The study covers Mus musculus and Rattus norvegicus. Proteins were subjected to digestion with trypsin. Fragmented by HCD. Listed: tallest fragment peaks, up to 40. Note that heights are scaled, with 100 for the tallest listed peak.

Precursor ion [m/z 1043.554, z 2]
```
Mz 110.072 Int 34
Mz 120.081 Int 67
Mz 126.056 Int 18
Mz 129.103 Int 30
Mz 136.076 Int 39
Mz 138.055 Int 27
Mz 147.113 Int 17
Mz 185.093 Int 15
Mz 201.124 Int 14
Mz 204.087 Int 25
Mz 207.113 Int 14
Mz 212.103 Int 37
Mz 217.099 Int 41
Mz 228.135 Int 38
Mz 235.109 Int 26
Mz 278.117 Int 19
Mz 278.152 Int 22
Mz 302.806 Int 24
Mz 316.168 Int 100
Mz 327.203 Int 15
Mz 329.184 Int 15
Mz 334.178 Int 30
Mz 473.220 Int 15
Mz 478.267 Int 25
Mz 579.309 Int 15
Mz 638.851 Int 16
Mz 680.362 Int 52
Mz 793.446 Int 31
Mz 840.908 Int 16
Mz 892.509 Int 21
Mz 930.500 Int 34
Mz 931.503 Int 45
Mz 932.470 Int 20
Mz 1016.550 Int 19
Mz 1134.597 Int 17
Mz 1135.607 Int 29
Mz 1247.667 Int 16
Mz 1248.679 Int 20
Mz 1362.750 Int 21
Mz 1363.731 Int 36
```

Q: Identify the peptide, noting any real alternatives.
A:
#1 FSVINYDLNQVITTTVMK (prob. 99%)

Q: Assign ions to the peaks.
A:
m/z 120.081: imm(F)
m/z 129.103: y1-H2O
m/z 136.076: imm(Y)
m/z 147.113: y1
m/z 201.124: int(TV)
m/z 207.113: a2
m/z 217.099: b2-H2O
m/z 228.135: int(IN)
m/z 235.109: b2
m/z 278.152: y2
m/z 316.168: b3-H2O
m/z 327.203: int(VIN)
m/z 334.178: b3
m/z 478.267: y4
m/z 579.309: y5
m/z 680.362: y6
m/z 793.446: y7
m/z 892.509: y8
m/z 1134.597: y10
m/z 1362.750: y12

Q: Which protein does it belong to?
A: Teneurin-1 (Tenm1, Q9WTS4, Mus musculus), residues 2086 to 2103; number of other genes with the same peptide: 1.

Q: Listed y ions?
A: y1, y2, y4, y5, y6, y7, y8, y10 and y12.